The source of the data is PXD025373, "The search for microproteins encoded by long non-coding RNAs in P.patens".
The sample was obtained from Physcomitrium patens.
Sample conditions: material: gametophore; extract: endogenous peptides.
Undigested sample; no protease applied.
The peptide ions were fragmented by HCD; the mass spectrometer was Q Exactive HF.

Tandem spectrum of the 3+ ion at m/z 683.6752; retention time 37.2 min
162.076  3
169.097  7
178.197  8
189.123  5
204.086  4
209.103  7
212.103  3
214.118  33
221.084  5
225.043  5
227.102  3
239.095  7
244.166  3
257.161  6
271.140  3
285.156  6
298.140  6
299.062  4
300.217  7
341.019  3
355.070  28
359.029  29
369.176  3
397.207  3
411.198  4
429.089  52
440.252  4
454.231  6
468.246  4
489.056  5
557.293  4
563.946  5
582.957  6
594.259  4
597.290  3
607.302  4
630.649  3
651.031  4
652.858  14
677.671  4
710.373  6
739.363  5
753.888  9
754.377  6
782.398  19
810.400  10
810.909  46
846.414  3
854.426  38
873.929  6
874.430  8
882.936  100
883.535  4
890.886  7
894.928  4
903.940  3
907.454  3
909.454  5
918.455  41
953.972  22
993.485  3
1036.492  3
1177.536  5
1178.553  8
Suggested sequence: AAAAGSGGSDSQEAVRQFALR [fairly confident, 90%]
Mods: none; Formula: C84H137N29O31; Explained intensity: 54%; Protein match: Uncharacterized protein ycf23 (LOC112274580, A9SGF1); Protein positions: 57-77; Species: Physcomitrium patens; Observed mass: 2048.004 Da
Ion assignments:
214.118  b3
257.161  a4
271.140  int. AAAG
285.156  b4
411.198  b6-H2O
652.858  y11^2
677.671  precursor-H2O^3
710.373  y12^2
753.888  y13^2
782.398  y14^2
810.909  y15^2
854.426  y16^2
873.929  y17-H2O^2
874.430  y17-NH3^2
882.936  y17^2
909.454  y18-H2O^2
918.455  y18^2
953.972  y19^2